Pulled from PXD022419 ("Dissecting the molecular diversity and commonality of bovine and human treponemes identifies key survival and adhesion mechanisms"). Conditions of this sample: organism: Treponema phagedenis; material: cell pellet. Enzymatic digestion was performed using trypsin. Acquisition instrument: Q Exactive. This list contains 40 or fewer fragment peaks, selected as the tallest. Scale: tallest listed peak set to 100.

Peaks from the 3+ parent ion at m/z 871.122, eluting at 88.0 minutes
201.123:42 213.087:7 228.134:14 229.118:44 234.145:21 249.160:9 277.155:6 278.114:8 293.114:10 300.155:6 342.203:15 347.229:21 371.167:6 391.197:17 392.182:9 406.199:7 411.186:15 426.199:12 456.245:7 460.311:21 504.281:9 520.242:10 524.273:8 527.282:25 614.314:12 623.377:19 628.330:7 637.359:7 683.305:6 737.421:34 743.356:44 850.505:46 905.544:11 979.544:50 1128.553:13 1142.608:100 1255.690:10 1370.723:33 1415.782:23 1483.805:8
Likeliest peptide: DLLNASPSSATALDIYEINYLLSK
Reliability: very high, 99%
Formula: C117H187N27O40
Intensity explained: 81%
Backbone bonds with an ion: 16 of 23
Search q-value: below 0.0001
Assignments:
201.123 42 a2
213.087 7 none
228.134 14 int LN
229.118 44 b2
234.145 21 y2
249.160 9 int IY-CO
277.155 6 int IY
278.114 8 int NY
293.114 10 int YE
300.155 6 int ALD
342.203 15 b3
347.229 21 y3
371.167 6 none
391.197 17 int INY
392.182 9 int DIY
406.199 7 int IYE
411.186 15 none
426.199 12 none
456.245 7 b4
460.311 21 y4
504.281 9 int INYL
520.242 10 int YEIN
524.273 8 none
527.282 25 b5
614.314 12 b6
623.377 19 y5
628.330 7 none
637.359 7 none
683.305 6 none
737.421 34 y6
743.356 44 none
850.505 46 y7
905.544 11 none
979.544 50 y8
1128.553 13 b12
1142.608 100 y9
1255.690 10 y10
1370.723 33 y11
1415.782 23 none
1483.805 8 y12